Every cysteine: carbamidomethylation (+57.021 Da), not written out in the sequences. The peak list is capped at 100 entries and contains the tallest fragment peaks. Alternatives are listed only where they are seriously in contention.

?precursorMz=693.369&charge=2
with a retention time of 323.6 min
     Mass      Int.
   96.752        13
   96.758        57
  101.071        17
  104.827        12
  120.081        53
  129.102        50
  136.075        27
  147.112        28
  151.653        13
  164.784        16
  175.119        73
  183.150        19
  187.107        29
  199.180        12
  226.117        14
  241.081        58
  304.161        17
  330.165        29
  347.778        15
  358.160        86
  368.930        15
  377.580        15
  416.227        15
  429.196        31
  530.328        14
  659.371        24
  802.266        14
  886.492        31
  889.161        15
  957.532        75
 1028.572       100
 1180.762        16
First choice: (+42.01)-TDVAANLELLER
Confidence: 99%
Competing matches: none close
Bond coverage: 7 of 11
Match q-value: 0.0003
Source protein: Uncharacterized protein (TRIADDRAFT_57860, B3S1R7)
Residues: 2-13
Precursor neutral mass: 1384.723 Da
Stretches of unproven order: T1-V3, N6-L7
Annotation: [(175.119, "y1"), (241.081, "b2-H2O"), (304.161, "y2"), (330.165, "a3"), (358.160, "b3"), (429.196, "b4"), (530.328, "y4"), (659.371, "y5"), (886.492, "y7"), (957.532, "y8"), (1028.572, "y9")]

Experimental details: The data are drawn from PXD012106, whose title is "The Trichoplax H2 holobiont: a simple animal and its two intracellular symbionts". Organism(s): Trichoplax sp. H2. Sample conditions: material: whole animals. Enzyme used for proteolysis: trypsin. Which instrument and fragmentation? Q Exactive and HCD.